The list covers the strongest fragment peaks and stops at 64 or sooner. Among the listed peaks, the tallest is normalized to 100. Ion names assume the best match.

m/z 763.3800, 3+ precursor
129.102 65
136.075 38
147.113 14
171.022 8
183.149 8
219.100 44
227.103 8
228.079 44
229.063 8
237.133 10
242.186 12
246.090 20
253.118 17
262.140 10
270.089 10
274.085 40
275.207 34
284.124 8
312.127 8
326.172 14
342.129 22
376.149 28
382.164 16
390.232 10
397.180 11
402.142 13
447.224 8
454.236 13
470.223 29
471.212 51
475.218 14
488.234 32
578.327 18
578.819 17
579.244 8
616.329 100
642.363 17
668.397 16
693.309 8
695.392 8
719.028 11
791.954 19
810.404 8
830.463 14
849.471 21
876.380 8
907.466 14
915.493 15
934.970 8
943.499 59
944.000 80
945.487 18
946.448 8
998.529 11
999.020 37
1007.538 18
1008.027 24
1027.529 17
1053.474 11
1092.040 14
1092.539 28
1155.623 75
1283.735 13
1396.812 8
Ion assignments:
m/z 616.329: y_5
m/z 944.000: y_17++ isotope
m/z 1155.623: y_10
m/z 129.102: y_1-H2O
m/z 943.499: y_17++
m/z 999.020: y_18-NH3++
m/z 275.207: y_2
m/z 470.223: int PEDK
m/z 342.129: int PED
m/z 849.471: y_15++
m/z 791.954: y_14++
m/z 945.487: y_8
m/z 1007.538: y_18++
m/z 642.363: y_11++
m/z 830.463: y_7
m/z 326.172: int PLD
m/z 147.113: y_1
m/z 998.529: y_18-H2O++
m/z 390.232: y_3
m/z 1396.812: y_12
ID: NC[Carbamidomethyl]QGMDSVIKPLDTIPEDKK, 0.99
Elemental formula: C96H162N26O34S2 | Matched intensity: 48% | Protein's organism: Homo sapiens | Precursor neutral mass: 2287.118 Da

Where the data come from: The sample is from Homo sapiens. Digested with trypsin. The fragmentation method was HCD.